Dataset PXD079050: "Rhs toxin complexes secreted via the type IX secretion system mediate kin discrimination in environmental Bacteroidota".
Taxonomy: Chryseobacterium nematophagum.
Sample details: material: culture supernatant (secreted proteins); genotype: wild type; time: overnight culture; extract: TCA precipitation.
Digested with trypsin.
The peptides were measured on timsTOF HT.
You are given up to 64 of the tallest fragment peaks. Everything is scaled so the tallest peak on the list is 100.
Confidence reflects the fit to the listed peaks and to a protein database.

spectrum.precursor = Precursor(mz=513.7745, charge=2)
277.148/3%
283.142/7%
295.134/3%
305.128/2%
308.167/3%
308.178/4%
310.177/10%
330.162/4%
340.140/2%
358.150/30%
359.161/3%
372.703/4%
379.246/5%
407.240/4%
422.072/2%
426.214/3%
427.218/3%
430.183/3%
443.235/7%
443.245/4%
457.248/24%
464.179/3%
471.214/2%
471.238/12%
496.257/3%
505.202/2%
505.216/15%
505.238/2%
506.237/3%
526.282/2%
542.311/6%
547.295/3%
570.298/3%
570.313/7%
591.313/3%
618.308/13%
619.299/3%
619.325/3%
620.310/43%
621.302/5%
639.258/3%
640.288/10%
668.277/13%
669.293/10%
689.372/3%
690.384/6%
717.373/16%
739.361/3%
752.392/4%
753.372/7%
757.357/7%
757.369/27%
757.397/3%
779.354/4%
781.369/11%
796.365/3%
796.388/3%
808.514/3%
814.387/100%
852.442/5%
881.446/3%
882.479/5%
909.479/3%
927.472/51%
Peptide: VLGHYFYK
Probability correct: 99%
Monoisotopic mass: 1025.5335 Da; Precursor mass error: +1.0 ppm; Cleavages seen: 6 of 7; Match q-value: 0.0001; Source protein: Aerolysin family beta-barrel pore-forming toxin (D1632_11525, A0A3M7L8C0); Residues: 272-279
Peak annotations:
- 310.177: y_2
- 358.150: int GHY
- 379.246: a_4
- 407.240: b_4
- 457.248: y_3
- 471.238: int LGHY
- 505.216: int GHYF
- 542.311: a_5
- 570.298: b_5
- 620.310: y_4
- 717.373: b_6
- 757.369: y_5
- 814.387: y_6
- 927.472: y_7